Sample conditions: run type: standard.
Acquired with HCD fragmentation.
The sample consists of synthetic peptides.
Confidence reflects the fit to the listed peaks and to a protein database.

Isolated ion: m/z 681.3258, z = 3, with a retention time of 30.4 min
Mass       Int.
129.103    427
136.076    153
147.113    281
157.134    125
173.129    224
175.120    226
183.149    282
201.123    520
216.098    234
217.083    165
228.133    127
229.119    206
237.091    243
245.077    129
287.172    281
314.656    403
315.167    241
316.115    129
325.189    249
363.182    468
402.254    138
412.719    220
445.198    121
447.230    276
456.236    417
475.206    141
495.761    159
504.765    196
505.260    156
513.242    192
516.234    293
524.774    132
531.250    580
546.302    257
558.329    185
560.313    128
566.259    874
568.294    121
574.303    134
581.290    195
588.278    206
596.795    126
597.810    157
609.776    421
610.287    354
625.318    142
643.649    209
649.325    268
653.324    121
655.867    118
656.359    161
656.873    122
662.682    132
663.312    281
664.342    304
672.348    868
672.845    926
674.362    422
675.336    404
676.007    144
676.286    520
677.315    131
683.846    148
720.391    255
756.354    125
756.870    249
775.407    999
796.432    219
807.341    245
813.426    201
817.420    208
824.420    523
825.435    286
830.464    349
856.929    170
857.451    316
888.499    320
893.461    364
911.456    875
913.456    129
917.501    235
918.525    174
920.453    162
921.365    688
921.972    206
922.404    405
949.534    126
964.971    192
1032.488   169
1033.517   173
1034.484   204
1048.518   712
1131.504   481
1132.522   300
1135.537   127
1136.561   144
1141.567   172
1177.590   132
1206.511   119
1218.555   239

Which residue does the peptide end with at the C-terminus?
Arginine (R).

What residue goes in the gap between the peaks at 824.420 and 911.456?
Between the peaks lies a gap of 87.036, matching serine (S), for which the residue mass is 87.032.

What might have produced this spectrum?
1. SRDATPPVSPINMEDQER, probability 99%

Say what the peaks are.
175.120,y(1)
314.656,b(6)^2
325.189,int PIN
363.182,b(7)^2
412.719,b(8)^2
447.230,b(9)-H2O^2
456.236,b(9)^2
495.761,b(10)-H2O^2
504.765,b(10)^2
513.242,b(5)-H2O
531.250,b(5)
566.259,y(9)^2
609.776,y(10)^2
610.287,b(6)-H2O
675.336,b(13)-NH3^2
676.286,y(5)
683.846,b(13)^2
756.354,y(13)^2
796.432,a(8)
807.341,y(6)
824.420,b(8)
893.461,b(9)-H2O
911.456,b(9)
921.365,y(7)
1131.504,y(9)
1218.555,y(10)

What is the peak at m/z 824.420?
The signal at m/z 824.420 corresponds to b(8), namely the first 8 residues (SRDATPPV), charge 1+.

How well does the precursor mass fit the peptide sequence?
We calculate m/z 681.3251, so the error is +1.0 ppm.